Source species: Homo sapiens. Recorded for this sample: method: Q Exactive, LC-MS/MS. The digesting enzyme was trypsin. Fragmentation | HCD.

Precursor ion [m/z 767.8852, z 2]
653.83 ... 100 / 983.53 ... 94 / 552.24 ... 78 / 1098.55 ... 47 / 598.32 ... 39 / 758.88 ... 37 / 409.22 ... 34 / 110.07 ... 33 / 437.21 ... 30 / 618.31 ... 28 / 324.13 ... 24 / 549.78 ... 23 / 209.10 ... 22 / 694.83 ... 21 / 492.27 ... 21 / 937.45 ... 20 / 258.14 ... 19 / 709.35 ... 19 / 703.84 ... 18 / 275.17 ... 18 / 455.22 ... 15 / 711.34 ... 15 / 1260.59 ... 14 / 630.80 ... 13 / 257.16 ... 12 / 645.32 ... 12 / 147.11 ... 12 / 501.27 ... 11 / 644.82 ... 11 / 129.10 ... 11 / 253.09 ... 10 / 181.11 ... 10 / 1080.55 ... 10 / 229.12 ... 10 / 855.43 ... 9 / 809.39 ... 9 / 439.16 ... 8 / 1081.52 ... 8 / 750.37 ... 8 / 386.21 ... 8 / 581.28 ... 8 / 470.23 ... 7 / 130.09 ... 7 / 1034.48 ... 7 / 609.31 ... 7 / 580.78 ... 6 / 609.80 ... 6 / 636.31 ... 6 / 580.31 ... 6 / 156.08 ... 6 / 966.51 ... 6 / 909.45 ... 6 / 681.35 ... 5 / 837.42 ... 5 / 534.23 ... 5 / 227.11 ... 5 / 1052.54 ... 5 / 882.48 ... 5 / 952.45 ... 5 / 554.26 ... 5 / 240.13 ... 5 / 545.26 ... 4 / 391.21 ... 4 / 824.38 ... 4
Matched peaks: 147.11 (y_1), 275.17 (y_2), 501.27 (y_4), 598.32 (y_5), 882.48 (y_7), 983.53 (y_8), 492.27 (y_8^2), 1098.55 (y_9), 549.78 (y_9^2), 618.31 (y_10^2), 653.83 (y_11^2), 711.34 (y_12^2), 229.12 (b_2), 437.21 (b_4), 552.24 (b_5), 809.39 (b_7), 937.45 (b_8), 1260.59 (b_11), 630.80 (b_11^2), 694.83 (b_12^2), 129.10 (y_1-H2O), 130.09 (y_1-NH3), 257.16 (y_2-H2O), 258.14 (y_2-NH3), 580.31 (y_5-H2O), 709.35 (y_6-NH3), 966.51 (y_8-NH3), 1081.52 (y_9-NH3), 609.31 (y_10-H2O^2), 609.80 (y_10-NH3^2), 644.82 (y_11-H2O^2), 645.32 (y_11-NH3^2), 534.23 (b_5-H2O), 409.22 (a_4), 909.45 (a_8), 758.88 (precursor-H2O^2), 181.11 (int. AH-CO), 209.10 (int. AH), 253.09 (int. HN[Deamidated]), 324.13 (int. DAH), 386.21 (int. TRQ), 439.16 (int. DAHN[Deamidated]), 110.07 (immonium H)
Hits: {"IDAHN[Deamidated]TRQPPEQK": "firm"}
Chemical formula: C64H103N21O23
Monoisotopic mass: 1533.7536 Da
Mass error: +1.5 ppm
Matched intensity: 86%
Bond coverage: 11 of 12
Source protein: Ketohexokinase (KHK, P50053)
Location: 153-165
Organism: Homo sapiens
Measured neutral mass: 1533.756 Da